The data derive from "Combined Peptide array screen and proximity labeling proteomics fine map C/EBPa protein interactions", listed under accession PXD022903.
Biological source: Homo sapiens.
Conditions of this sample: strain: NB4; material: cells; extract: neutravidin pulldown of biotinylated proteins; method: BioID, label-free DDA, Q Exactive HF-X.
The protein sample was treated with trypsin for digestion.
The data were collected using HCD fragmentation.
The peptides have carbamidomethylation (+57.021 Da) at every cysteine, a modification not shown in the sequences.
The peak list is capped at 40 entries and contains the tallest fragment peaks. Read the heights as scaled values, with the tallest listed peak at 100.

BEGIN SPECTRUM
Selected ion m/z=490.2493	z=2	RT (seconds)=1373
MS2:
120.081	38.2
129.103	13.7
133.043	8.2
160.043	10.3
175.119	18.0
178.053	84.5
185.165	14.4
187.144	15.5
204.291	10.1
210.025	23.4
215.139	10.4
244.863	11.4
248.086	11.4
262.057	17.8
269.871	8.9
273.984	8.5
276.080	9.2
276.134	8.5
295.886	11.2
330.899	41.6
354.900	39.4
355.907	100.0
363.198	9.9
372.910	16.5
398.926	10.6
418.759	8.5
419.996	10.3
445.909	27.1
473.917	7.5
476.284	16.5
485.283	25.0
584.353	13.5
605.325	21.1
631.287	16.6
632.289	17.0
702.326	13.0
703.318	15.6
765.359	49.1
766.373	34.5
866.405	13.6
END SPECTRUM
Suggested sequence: LTCEISTR (99%)
Chemical formula: C39H70N12O15S | Monoisotopic mass: 978.4804 Da | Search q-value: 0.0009 | Taxon: Homo sapiens
What each peak is:
* 133.043 = C(cam) immonium
* 175.119 = y1
* 187.144 = a2
* 215.139 = b2
* 363.198 = y3
* 476.284 = y4
* 605.325 = y5
* 765.359 = y6
* 866.405 = y7